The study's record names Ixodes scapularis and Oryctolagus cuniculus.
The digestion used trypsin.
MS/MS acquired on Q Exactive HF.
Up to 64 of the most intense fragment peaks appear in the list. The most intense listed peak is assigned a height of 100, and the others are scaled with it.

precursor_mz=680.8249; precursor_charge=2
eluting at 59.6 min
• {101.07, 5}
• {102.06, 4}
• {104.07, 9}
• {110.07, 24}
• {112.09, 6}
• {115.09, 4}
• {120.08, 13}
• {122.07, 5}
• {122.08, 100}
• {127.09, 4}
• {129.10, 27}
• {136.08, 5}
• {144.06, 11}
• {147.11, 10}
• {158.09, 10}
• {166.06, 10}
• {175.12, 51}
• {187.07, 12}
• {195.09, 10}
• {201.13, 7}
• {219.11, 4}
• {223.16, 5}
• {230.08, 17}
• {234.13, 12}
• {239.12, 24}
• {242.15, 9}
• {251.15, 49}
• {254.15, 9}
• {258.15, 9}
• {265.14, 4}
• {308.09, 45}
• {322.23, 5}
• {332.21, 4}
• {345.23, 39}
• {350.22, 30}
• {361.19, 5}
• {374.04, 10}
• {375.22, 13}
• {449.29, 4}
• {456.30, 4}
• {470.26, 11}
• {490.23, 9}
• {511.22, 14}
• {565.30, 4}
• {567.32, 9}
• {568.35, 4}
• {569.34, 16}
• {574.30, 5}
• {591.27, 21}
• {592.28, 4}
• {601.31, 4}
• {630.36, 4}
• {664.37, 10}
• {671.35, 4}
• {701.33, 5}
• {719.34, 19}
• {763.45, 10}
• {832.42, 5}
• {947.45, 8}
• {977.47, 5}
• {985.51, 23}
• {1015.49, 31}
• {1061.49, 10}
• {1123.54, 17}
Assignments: [(101.07, "Q immonium"), (102.06, "a1"), (112.09, "R-NH3 immonium"), (158.09, "y1-NH3"), (175.12, "y1"), (187.07, "b2"), (361.19, "y3"), (490.23, "y4"), (511.22, "b5-H2O"), (591.27, "y5"), (701.33, "y6-H2O"), (719.34, "y6"), (832.42, "y7"), (947.45, "y8"), (1061.49, "y9")]
Match: EGINDLQTEADR [0.99]
Modified residues: none; Elemental formula: C54H89N17O24; Theoretical neutral mass: 1359.6266 Da; Precursor mass error: +6.3 ppm; Matched intensity: 21%; Source protein: 3'(2'),5'-bisphosphate nucleotidase 1 (Q4VRW1); Measured neutral mass: 1359.635 Da; Order taken from the database: E1-G2, A10-D11
Likely interfering peptide: FARPEEVADVAR, charge 2, m/z 680.36; its peaks: b2 219.11, y3 345.23, b3 375.22, b5 601.31, y6 630.36, y9 985.51, b9 1015.49